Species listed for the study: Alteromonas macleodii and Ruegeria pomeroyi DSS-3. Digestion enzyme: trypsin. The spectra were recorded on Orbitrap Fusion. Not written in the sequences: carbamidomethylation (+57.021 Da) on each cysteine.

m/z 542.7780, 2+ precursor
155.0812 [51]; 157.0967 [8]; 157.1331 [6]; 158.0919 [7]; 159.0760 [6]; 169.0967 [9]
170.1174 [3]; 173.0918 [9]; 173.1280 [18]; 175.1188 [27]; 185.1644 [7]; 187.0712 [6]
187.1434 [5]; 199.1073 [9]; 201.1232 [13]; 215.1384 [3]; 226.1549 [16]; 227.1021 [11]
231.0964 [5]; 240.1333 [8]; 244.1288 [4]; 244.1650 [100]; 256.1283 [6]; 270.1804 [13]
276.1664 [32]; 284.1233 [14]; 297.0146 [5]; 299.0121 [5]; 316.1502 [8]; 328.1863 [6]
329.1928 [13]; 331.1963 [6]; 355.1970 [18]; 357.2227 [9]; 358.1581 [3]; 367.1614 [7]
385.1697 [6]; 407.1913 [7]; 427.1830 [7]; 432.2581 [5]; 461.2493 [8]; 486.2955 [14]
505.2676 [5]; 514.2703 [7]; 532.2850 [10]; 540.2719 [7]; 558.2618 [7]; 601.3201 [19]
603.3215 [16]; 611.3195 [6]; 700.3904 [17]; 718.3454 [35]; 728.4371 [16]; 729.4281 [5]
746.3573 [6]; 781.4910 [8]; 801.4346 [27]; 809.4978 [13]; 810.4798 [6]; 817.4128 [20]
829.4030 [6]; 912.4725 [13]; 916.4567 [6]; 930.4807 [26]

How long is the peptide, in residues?
Residue count: 10.

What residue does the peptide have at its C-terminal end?
Lysine, symbol K.

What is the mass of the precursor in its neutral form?
Taking the proton mass 1.00728 off the m/z and then multiplying by 2 gives 1083.541 Da.

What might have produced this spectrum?
GPETVDLEPK, 99%

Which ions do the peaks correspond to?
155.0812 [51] [b2]; 157.0967 [8] [unassigned]; 157.1331 [6] [unassigned]; 158.0919 [7] [unassigned]; 159.0760 [6] [unassigned]; 169.0967 [9] [unassigned]
170.1174 [3] [unassigned]; 173.0918 [9] [unassigned]; 173.1280 [18] [int(TV-CO)]; 175.1188 [27] [unassigned]; 185.1644 [7] [unassigned]; 187.0712 [6] [unassigned]
187.1434 [5] [unassigned]; 199.1073 [9] [int(PE-CO)]; 201.1232 [13] [int(TV)]; 215.1384 [3] [unassigned]; 226.1549 [16] [y2-H2O]; 227.1021 [11] [int(PE)]
231.0964 [5] [int(ET)]; 240.1333 [8] [unassigned]; 244.1288 [4] [unassigned]; 244.1650 [100] [y2]; 256.1283 [6] [a3]; 270.1804 [13] [unassigned]
276.1664 [32] [unassigned]; 284.1233 [14] [b3]; 297.0146 [5] [unassigned]; 299.0121 [5] [unassigned]; 316.1502 [8] [int(TVD)]; 328.1863 [6] [int(VDL)]
329.1928 [13] [unassigned]; 331.1963 [6] [unassigned]; 355.1970 [18] [y3-H2O]; 357.2227 [9] [unassigned]; 358.1581 [3] [int(DLE)]; 367.1614 [7] [b4-H2O]
385.1697 [6] [b4]; 407.1913 [7] [unassigned]; 427.1830 [7] [unassigned]; 432.2581 [5] [unassigned]; 461.2493 [8] [unassigned]; 486.2955 [14] [y4]
505.2676 [5] [y9-H2O^2]; 514.2703 [7] [y9^2]; 532.2850 [10] [unassigned]; 540.2719 [7] [unassigned]; 558.2618 [7] [unassigned]; 601.3201 [19] [y5]
603.3215 [16] [unassigned]; 611.3195 [6] [unassigned]; 700.3904 [17] [y6]; 718.3454 [35] [unassigned]; 728.4371 [16] [unassigned]; 729.4281 [5] [unassigned]
746.3573 [6] [unassigned]; 781.4910 [8] [unassigned]; 801.4346 [27] [y7]; 809.4978 [13] [unassigned]; 810.4798 [6] [unassigned]; 817.4128 [20] [unassigned]
829.4030 [6] [unassigned]; 912.4725 [13] [y8-H2O]; 916.4567 [6] [unassigned]; 930.4807 [26] [y8]

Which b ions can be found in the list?
b2, b3 and b4.

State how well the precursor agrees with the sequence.
A theoretical m/z of 542.7797 puts the error at -3.1 ppm.

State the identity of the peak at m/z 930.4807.
The identity of the m/z 930.4807 peak is y8: the last 8 residues (ETVDLEPK), charge 1+.

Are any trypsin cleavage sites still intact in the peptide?
No missed sites.